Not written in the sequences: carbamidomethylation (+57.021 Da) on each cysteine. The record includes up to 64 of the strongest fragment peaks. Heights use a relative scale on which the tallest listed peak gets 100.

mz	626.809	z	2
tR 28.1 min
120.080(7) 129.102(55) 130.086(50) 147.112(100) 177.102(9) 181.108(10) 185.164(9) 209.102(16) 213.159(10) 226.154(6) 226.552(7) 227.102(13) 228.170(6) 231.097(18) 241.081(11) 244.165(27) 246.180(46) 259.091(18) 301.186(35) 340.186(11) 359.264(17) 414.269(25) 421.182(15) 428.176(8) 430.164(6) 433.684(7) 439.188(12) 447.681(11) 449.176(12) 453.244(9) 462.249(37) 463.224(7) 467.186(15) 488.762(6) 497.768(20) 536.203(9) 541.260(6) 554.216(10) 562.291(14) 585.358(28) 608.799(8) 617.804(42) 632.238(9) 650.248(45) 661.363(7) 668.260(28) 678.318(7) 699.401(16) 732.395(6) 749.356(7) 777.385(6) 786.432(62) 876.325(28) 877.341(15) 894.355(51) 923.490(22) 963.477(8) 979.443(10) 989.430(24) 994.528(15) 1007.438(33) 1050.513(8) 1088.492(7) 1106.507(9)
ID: EEAHSNPELVK
Estimated confidence: 0.99
Elemental formula: C53H85N15O20
Explained intensity: 78%
Backbone bonds with an ion: 9 of 10
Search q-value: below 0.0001
Organism: Fervidobacterium pennivorans
Specificity: one end was not made by the enzyme
Order not fixed by the main ion series: P7-E8
Fragment assignments: 147.112: y1 +K, 246.180: y2 +V, 359.264: y3 +L, 585.358: y5 +PE, 699.401: y6 +N, 786.432: y7 +S, 923.490: y8 +H, 462.249: y8^2+, 994.528: y9 +A, 497.768: y9^2+, 562.291: y10^2+ +E, 259.091: b2 +EE, 467.186: b4 +AH, 554.216: b5 +S, 668.260: b6 +N, 894.355: b8 +PE, 447.681: b8^2+, 1007.438: b9 +L, 1106.507: b10 +V, 129.102: y1-H2O, 130.086: y1-NH3, 228.170: y2-H2O, 453.244: y8-H2O^2+, 488.762: y9-H2O^2+, 241.081: b2-H2O, 449.176: b4-H2O, 536.203: b5-H2O, 650.248: b6-H2O, 989.430: b9-H2O, 1088.492: b10-H2O, 231.097: a2, 439.188: a4, 979.443: a9, 617.804: precursor-H2O^2+, 181.108: int AH-CO, 185.164: int LV-CO, 209.102: int AH, 213.159: int LV, 227.102: int PE, 340.186: int PEL, 428.176: int SNPE

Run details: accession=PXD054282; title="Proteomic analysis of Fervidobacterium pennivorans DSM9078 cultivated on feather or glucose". Sample species: Fervidobacterium pennivorans DSM 9078. Conditions of this sample: strain: DSM 9078; genome: CP003260. The peptides result from digestion with trypsin. Run on Orbitrap Exploris 480.